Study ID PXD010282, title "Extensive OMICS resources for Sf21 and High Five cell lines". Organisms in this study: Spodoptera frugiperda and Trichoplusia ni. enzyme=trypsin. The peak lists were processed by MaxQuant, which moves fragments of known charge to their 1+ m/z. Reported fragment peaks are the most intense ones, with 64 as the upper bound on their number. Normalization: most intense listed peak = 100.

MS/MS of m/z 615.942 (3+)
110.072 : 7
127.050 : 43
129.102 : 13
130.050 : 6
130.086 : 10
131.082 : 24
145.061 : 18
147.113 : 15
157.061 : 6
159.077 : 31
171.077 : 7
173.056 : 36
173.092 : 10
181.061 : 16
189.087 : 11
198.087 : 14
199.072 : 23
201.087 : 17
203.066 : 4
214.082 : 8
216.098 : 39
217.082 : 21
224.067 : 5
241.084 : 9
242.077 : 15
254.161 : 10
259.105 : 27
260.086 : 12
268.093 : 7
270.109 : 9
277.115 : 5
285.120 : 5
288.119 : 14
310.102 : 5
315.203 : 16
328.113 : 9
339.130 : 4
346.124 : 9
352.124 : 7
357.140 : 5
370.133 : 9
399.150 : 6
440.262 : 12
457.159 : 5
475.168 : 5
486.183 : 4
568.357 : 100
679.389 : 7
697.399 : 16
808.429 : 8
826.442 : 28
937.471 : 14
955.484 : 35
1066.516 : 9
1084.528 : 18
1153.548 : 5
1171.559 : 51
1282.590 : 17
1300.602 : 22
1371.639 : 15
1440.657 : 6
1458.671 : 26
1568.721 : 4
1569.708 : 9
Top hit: GDSQSAESEEEEPRPAK
Confidence: very strong, 99%
Chemical formula: C73H116N22O34
Calculated mass: 1844.8024 Da
Backbone bonds with an ion: 13 of 16
Residues the ladder does not order: G1-D2, P13-R14, P15-A16
Matched peaks: [(147.113, "y1"), (315.203, "y3"), (568.357, "y5"), (697.399, "y6"), (826.442, "y7"), (955.484, "y8"), (1084.528, "y9"), (1171.559, "y10"), (1300.602, "y11"), (1371.639, "y12"), (1458.671, "y13"), (173.056, "b2"), (260.086, "b3"), (129.102, "y1-18"), (130.086, "y1-17"), (679.389, "y6-18"), (808.429, "y7-18"), (937.471, "y8-18"), (1066.516, "y9-18"), (1153.548, "y10-18"), (1282.590, "y11-18"), (1440.657, "y13-18"), (1568.721, "y14-18"), (1569.708, "y14-17"), (242.077, "b3-18"), (370.133, "b4-18"), (145.061, "a2"), (131.082, "int SA-28"), (159.077, "int SA"), (173.092, "int AE-28"), (189.087, "int ES-28"), (198.087, "int SQ-18"), (199.072, "int ES-18"), (201.087, "int AE"), (203.066, "int DS"), (216.098, "int SQ"), (217.082, "int ES"), (254.161, "int PR"), (270.109, "int SAE-18"), (288.119, "int SAE"), (328.113, "int ESE-18"), (346.124, "int ESE"), (475.168, "int ESEE")]